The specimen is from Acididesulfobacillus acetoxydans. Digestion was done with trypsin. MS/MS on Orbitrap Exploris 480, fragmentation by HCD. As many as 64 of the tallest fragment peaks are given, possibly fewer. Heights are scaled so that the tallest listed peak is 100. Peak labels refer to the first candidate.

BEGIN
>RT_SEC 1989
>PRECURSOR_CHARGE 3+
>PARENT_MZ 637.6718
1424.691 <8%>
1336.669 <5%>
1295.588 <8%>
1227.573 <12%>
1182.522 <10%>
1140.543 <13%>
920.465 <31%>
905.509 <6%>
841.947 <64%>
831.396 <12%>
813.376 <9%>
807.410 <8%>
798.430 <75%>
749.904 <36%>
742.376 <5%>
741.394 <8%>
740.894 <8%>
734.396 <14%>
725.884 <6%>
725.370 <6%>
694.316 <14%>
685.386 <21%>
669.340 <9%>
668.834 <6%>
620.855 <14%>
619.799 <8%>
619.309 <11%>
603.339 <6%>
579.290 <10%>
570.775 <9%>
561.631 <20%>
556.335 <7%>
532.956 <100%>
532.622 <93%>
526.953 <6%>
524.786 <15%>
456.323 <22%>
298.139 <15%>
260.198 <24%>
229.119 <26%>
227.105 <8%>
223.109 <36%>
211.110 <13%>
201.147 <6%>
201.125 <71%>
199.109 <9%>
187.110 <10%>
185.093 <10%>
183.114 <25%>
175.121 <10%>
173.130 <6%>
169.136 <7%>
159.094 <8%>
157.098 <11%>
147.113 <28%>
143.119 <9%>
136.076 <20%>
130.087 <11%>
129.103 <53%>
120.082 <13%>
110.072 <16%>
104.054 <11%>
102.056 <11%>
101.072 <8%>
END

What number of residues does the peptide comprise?
Peptide length = 16 residues.

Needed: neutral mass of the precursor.
The neutral mass is 1909.994 Da, from (m/z − 1.00728) × 3.

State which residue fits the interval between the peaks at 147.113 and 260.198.
Measured gap 113.085 versus residue mass 113.084: a match to leucine or isoleucine (L/I).

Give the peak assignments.
102.056 → a1+
129.103 → y1-H2O+
130.087 → y1-NH3+
147.113 → y1+
159.094 → imm W
201.125 → a2+
211.110 → b2-H2O+
229.119 → b2+
260.198 → y2+
298.139 → b3-H2O+
456.323 → y4+
532.622 → y13+++
532.956 → y13+++ 13C
556.335 → y9++
561.631 → y14+++
620.855 → y10++
685.386 → y11++
740.894 → y12-H2O++
741.394 → y12-NH3++
749.904 → y12++
798.430 → y13++
841.947 → y14++

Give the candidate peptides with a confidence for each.
1. EVSPEEEWARLEPVLK | high, 99%
Likely co-fragmented peptide: SYAASHLDEMLDQFER, 3+, precursor 637.96. Ions: y1+ 175.121, y4+ 579.290, y5+ 694.316, y6+ 807.410, y9+ 1182.522